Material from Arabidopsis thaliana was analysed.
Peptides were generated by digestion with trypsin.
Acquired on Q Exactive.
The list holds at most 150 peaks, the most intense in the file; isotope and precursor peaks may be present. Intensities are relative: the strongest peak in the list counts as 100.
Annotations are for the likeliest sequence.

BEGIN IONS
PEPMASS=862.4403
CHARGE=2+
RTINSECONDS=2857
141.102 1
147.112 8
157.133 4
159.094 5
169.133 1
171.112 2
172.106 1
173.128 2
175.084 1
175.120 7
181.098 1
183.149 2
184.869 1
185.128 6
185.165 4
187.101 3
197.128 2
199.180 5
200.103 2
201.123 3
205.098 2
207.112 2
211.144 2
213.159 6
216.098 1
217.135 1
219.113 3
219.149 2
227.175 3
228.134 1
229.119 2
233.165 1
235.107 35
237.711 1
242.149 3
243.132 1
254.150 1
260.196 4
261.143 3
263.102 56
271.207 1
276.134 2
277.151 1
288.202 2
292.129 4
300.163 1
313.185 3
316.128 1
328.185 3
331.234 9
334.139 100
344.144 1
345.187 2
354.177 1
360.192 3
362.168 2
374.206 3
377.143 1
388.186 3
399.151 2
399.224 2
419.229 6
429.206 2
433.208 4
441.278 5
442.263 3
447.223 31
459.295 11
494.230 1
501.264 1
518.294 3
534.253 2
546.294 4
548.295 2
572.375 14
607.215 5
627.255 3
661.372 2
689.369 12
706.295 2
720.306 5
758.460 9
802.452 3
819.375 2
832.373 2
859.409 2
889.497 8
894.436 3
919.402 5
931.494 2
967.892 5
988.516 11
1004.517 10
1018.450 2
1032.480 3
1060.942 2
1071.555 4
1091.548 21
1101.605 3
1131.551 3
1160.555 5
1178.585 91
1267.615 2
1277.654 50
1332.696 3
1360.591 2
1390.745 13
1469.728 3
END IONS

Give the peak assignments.
y1 147.112
y2 260.196
y3 331.234
y4 459.295
y5 572.375
y6 758.460
y7 889.497
y8 1004.517
y9 1091.548
y10 1178.585
y11 1277.654
y12 1390.745
b2 263.102
b3 334.139
b4 447.223
b5 546.294
y4-H2O 441.278
y4-NH3 442.263
b3-H2O 316.128
a2 235.107
a4 419.229
a5 518.294
AL-CO internal 157.133
QA-CO internal 172.106
AL internal 185.128
LV-CO internal 185.165
QA internal 200.103
LV internal 213.159
FA internal 219.113
LQ internal 242.149
LQA internal 313.185
imm W 159.094

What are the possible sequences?
DFALVSSDMWLQALK
Conf.: 0.99

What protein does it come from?
Ubiquitin carboxyl-terminal hydrolase 8 (UBP8, Q9C585), residues 101 to 115 (shared; other genes: 3).

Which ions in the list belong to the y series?
y1, y2, y3, y4, y5, y6, y7, y8, y9, y10, y11 and y12.